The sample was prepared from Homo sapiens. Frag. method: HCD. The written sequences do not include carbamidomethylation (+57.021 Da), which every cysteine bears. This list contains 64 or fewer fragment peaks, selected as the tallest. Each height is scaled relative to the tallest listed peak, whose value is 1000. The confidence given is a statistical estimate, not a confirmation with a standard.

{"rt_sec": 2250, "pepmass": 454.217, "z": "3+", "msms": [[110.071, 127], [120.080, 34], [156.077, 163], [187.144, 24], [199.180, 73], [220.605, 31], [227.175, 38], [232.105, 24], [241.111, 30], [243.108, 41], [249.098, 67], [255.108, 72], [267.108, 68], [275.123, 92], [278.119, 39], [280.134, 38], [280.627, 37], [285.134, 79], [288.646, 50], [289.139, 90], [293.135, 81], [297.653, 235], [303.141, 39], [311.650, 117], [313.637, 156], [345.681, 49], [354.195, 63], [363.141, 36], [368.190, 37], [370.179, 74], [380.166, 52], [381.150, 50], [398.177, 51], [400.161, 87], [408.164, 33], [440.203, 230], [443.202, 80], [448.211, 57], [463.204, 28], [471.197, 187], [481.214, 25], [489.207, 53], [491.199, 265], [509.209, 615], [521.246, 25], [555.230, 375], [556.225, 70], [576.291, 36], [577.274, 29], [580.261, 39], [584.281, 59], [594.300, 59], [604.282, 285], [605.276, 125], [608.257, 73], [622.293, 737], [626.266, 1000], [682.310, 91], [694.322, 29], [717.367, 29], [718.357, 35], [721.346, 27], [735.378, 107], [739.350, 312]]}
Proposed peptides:
- EHNQLLADFHH: 99%
Chemical formula: C60H85N19O18 | Source protein: Ly6/PLAUR domain-containing protein 4 (LYPD4, Q6UWN0) | Location: 194-204 | Observed mass: 1359.629 Da | Residues whose order the peaks leave open: E1-H2
Interpreted peaks:
* 156.077 = y1
* 293.135 = y2
* 440.203 = y3
* 220.605 = y3²⁺
* 555.230 = y4
* 278.119 = y4²⁺
* 626.266 = y5
* 313.637 = y5²⁺
* 739.350 = y6
* 370.179 = y6²⁺
* 267.108 = b2
* 381.150 = b3
* 509.209 = b4
* 255.108 = b4²⁺
* 622.293 = b5
* 311.650 = b5²⁺
* 735.378 = b6
* 368.190 = b6²⁺
* 275.123 = y2-H2O
* 608.257 = y5-H2O
* 721.346 = y6-H2O
* 249.098 = b2-H2O
* 363.141 = b3-H2O
* 491.199 = b4-H2O
* 604.282 = b5-H2O
* 717.367 = b6-H2O
* 718.357 = b6-NH3
* 481.214 = a4
* 594.300 = a5
* 448.211 = p-H2O³⁺
* 199.180 = internal LL-CO
* 227.175 = internal LL
* 243.108 = internal NQ
* 285.134 = internal FH
* 380.166 = internal HNQ
* 400.161 = internal DFH
* 471.197 = internal ADFH
* 110.071 = imm H
* 120.080 = imm F